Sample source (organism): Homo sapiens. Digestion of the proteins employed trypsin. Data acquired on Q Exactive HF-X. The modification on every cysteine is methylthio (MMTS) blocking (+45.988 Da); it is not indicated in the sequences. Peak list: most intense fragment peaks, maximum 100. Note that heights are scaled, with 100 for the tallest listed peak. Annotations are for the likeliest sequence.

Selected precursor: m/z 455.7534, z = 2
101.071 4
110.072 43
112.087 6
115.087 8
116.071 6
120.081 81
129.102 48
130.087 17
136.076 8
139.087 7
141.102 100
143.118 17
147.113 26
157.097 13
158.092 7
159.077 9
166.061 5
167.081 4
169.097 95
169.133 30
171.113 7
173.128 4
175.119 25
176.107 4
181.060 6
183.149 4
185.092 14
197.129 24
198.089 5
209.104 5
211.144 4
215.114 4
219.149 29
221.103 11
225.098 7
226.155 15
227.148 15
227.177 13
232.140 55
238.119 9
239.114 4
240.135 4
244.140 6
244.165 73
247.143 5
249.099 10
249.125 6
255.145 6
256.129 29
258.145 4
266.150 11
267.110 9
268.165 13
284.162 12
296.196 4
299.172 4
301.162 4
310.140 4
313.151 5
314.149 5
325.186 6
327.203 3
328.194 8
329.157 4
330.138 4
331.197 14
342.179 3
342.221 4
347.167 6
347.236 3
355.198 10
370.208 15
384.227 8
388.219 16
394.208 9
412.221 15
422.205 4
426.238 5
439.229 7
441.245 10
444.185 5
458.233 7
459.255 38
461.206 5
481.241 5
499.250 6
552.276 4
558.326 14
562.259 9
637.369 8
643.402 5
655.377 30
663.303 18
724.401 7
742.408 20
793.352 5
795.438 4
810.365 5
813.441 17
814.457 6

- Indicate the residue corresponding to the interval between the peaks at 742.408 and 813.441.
  Spacing 71.033 -> alanine (A), residue mass 71.037.

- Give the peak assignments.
  * 147.11 = y1
* 244.17 = y2
* 331.20 = y3
* 388.22 = y4
* 459.26 = y5
* 558.33 = y6
* 655.38 = y7
* 328.19 = y7++
* 742.41 = y8
* 813.44 = y9
* 169.10 = b2
* 256.13 = b3
* 129.10 = y1-H2O
* 130.09 = y1-NH3
* 226.16 = y2-H2O
* 370.21 = y4-H2O
* 441.25 = y5-H2O
* 637.37 = y7-H2O
* 724.40 = y8-H2O
* 795.44 = y9-H2O
* 238.12 = b3-H2O
* 141.10 = a2
* 266.15 = internal-SPV-H2O
* 268.17 = internal-PVA
* 284.16 = internal-SPV
* 313.15 = internal-AGSP
* 325.19 = internal-PVAG
* 355.20 = internal-ASPV
* 412.22 = internal-PVAGS

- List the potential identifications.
  PASPVAGSPK [confident, 99%]